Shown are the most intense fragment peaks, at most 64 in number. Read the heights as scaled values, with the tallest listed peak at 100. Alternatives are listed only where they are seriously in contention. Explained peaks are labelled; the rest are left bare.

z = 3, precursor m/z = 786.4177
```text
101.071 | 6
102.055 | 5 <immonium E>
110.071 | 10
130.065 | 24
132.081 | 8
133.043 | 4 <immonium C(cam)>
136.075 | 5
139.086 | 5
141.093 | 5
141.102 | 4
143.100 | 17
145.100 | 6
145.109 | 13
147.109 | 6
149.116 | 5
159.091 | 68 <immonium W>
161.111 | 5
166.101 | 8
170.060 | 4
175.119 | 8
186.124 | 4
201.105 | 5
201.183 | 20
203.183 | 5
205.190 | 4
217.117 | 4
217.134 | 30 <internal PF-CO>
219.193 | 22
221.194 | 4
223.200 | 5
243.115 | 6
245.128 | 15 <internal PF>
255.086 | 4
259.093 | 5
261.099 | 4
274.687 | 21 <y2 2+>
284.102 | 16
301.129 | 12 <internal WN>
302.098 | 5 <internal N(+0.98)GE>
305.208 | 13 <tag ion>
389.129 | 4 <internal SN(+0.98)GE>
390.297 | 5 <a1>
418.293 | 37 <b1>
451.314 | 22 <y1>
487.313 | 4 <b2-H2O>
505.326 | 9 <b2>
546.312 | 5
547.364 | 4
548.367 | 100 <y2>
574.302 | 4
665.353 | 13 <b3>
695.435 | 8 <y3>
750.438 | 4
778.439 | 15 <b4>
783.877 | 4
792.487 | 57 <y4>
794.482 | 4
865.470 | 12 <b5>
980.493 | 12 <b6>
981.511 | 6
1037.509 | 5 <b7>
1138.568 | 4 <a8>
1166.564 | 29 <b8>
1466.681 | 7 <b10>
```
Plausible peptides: {"(+304.21)-ISC(+57.02)LSN(+0.98)GEWNVPFPK(+304.21)": "99%"}
Modifications: an iTRAQ 8-plex tag on the N-terminus, carbamidomethylation on C3, deamidation on N6 and an iTRAQ 8-plex tag on K15 | Molecular formula: C93[13C]14H165N25[15N]2O30S | Precursor error: -1.4 ppm | Intensity explained: 65% | Cleavages seen: 13 of 14 | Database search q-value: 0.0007 | Protein's organism: Ctenopharyngodon idella | Observed mass: 2356.231 Da | Order taken from the database: W9-N10

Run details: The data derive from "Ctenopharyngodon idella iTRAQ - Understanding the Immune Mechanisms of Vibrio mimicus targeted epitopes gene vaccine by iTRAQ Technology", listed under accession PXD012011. Taxon: Ctenopharyngodon idella. Proteolysis: trypsin. Spectrometer: Q Exactive.